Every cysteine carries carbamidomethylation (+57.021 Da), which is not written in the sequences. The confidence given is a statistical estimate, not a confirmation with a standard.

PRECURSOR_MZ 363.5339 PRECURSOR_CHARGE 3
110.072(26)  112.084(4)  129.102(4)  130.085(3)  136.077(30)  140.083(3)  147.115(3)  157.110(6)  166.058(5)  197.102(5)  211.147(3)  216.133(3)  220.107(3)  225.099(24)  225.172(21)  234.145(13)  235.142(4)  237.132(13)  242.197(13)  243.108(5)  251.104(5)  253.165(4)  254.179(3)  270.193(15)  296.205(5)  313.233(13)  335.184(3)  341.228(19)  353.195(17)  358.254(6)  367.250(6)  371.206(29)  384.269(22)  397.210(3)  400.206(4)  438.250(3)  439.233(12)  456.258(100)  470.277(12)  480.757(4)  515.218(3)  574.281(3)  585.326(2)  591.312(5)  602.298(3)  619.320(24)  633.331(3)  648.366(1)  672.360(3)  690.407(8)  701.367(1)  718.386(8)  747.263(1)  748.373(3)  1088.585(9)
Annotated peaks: 147.115 = y1, 234.145 = y2, 371.206 = y3, 470.277 = y4, 633.331 = y5, 748.373 = y6, 270.193 = b2, 341.228 = b3, 456.258 = b4, 619.320 = b5, 718.386 = b6, 129.102 = y1-H2O, 130.085 = y1-NH3, 216.133 = y2-H2O, 353.195 = y3-H2O, 253.165 = b2-NH3, 438.250 = b4-H2O, 439.233 = b4-NH3, 602.298 = b5-NH3, 701.367 = b6-NH3, 242.197 = a2, 313.233 = a3, 1088.585 = prec, 197.102 = internal-HS-CO, 225.099 = internal-HS, 110.072 = H immonium, 136.077 = Y immonium
Sequence: RLADYVHSK (confidence 99%)
Precursor mass error: +2.2 ppm
Matched intensity: 72%
Bonds covered: 7 of 8
Precursor neutral mass: 1087.580 Da

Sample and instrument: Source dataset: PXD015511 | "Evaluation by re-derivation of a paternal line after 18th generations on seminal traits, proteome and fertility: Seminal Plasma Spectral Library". The sample under study is from Oryctolagus cuniculus. Sample details: strain: paternal line R; material: seminal plasma; extract: 1D SDS-PAGE gel slices, in-gel trypsin digest. Protease: trypsin. Measurements were performed with TripleTOF 5600 as the instrument.